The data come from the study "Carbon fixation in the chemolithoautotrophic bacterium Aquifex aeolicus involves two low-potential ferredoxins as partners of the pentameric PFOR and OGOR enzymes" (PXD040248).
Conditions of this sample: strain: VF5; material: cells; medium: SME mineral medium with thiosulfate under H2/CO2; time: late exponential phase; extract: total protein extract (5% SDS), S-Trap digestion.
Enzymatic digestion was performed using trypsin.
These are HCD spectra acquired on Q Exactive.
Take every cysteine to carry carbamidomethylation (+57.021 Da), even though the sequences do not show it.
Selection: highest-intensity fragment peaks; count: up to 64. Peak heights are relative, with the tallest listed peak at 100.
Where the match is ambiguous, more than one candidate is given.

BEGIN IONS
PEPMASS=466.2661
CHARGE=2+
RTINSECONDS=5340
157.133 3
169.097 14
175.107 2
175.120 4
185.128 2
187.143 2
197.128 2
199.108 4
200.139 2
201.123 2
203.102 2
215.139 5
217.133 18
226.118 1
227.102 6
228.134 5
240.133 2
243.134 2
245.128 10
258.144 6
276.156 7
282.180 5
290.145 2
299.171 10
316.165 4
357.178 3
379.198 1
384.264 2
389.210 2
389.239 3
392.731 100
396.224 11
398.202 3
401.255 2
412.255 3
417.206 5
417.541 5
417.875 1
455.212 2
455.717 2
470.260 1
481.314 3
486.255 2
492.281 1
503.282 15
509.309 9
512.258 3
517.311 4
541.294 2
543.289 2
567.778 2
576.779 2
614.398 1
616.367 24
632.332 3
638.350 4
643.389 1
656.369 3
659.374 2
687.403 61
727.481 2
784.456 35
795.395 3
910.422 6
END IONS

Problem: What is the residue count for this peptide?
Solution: Peptide length = 8 residues.

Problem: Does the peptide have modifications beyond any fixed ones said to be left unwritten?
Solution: No, none to report.

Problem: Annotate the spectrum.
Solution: y2 276.156; y3 389.239; y4 503.282; y5 616.367; y6 687.403; y7 784.456; y7++ 392.731; b2 245.128; b3 316.165; b5 543.289; y2-H2O 258.144; y4-NH3 486.255; a2 217.133; AI-CO internal 157.133; PA internal 169.097; AI internal 185.128; IN-CO internal 200.139; IE-CO internal 215.139; IN internal 228.134; IE internal 243.134; PAI internal 282.180; AIN internal 299.171; NIE internal 357.178; PAIN internal 396.224; AINI internal 412.255; INIE internal 470.260; PAINI internal 509.309; PAINIE internal 638.350

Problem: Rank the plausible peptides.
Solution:
* FPAINIEK: 0.99